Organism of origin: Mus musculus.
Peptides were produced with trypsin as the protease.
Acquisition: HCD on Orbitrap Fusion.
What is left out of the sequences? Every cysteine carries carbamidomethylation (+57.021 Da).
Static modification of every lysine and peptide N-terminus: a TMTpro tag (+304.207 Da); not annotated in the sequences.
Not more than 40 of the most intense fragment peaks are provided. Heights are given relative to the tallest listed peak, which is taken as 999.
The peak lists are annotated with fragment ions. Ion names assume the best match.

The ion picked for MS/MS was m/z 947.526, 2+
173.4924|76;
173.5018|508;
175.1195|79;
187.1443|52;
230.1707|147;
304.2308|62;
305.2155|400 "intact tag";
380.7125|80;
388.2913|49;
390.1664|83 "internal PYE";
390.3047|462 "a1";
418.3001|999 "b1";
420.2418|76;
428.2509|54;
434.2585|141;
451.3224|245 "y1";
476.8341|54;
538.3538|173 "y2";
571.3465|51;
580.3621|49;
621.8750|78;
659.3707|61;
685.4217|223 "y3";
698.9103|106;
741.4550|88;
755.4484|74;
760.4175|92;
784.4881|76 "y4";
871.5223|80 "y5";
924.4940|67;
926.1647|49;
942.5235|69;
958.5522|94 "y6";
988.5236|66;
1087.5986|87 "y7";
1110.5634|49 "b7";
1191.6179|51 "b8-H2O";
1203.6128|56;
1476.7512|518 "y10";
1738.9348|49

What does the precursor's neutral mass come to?
By the relation M = (m/z − 1.00728) × 2, M is 1893.037 Da.

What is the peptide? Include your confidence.
IPYEESSVFSK (prob. 99%)

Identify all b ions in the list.
b1 and b7.